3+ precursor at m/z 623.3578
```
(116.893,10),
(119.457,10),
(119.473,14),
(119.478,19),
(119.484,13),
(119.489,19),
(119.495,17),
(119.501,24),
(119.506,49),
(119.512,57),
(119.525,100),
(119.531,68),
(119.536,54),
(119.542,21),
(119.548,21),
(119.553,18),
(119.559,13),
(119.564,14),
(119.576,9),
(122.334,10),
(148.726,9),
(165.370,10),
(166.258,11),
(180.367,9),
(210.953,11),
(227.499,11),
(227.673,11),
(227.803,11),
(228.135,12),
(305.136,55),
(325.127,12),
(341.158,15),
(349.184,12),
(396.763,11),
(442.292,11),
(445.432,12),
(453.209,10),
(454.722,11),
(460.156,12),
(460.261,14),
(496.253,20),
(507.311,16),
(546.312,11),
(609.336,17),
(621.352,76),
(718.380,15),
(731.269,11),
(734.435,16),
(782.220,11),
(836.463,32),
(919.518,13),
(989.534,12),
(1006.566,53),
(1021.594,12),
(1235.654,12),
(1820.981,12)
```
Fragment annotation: 349.184 y3, 496.253 y4, 507.311 b2, 609.336 y5, 621.352 b3, 734.435 b4, 836.463 y7, 919.518 b6, 989.534 y9-NH3, 1006.566 y9
Call: [TMTpro]-TTNIQGINLLFSSR
Reliability: 99%
Runners-up: none close
Formula: C76[13C]7H139N21[15N]2O25 | Monoisotopic mass: 1867.0488 Da | Precursor mass error: +1.5 ppm | Explained intensity: 23% | Backbone bonds with an ion: 9 of 13 | Observed mass: 1867.052 Da

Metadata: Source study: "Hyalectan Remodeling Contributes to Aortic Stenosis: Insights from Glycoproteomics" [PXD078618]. In terms of species, the sample is from Homo sapiens. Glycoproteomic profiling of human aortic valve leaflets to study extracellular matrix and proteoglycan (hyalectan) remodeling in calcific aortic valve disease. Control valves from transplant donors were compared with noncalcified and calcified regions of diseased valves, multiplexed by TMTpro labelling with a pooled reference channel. The protease here was trypsin. Acquisition: HCD on Orbitrap Ascend.